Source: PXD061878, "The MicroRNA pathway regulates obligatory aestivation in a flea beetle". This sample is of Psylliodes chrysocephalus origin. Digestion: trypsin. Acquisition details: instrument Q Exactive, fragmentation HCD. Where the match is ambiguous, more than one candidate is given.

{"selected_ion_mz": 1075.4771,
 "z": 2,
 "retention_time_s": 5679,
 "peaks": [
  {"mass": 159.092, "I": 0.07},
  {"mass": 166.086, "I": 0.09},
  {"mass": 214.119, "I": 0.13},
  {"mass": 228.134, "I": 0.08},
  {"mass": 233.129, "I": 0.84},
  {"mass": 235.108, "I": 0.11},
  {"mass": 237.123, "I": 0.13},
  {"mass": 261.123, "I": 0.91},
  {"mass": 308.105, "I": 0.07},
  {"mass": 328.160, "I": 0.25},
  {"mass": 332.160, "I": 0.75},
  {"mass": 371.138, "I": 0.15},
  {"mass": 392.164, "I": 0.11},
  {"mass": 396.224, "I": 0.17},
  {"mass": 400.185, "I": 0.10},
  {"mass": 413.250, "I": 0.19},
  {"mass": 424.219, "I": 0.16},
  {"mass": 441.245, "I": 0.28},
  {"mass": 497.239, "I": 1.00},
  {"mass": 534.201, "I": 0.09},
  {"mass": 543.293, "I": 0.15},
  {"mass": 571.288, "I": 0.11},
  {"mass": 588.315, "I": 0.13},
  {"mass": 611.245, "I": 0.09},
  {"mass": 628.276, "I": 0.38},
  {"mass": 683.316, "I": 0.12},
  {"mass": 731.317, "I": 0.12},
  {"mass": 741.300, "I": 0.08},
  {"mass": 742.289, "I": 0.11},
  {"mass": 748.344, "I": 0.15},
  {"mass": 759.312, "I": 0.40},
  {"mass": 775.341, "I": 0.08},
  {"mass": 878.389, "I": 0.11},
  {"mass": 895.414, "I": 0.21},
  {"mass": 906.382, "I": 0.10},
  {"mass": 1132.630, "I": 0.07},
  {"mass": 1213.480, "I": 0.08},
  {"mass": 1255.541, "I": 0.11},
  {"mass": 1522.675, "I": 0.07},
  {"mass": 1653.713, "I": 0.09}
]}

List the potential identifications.
GGVNIFC(+57.02)FPETWNMPYAF, probability 99%

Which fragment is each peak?
166.086 [y1 +F], 237.123 [y2 +A], 400.185 [y3 +Y], 497.239 [y4 +P], 628.276 [y5 +M], 1255.541 [y10], 214.119 [b3 +GGV], 328.160 [b4 +N], 441.245 [b5 +I], 588.315 [b6 +F], 748.344 [b7 +C(+57.02)], 895.414 [b8 +F], 1522.675 [b13], 1653.713 [b14 +M], 424.219 [b5-NH3], 571.288 [b6-NH3], 731.317 [b7-NH3], 878.389 [b8-NH3], 413.250 [a5], 228.134 [NI internal], 233.129 [PY-CO internal], 235.108 [YA internal], 261.123 [PY internal], 308.105 [FC(+57.02) internal], 332.160 [PYA internal], 392.164 [MPY internal], 534.201 [C(+57.02)FPE internal], 759.312 [PETWNM internal], 159.092 [imm W]

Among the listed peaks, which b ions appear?
b3, b4, b5, b6, b7, b8, b13 and b14.

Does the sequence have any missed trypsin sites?
The peptide contains none.

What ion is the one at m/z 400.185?
m/z 400.185 represents y3, namely the last 3 residues (YAF), charge 1+.

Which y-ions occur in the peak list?
y1, y2, y3, y4, y5 and y10.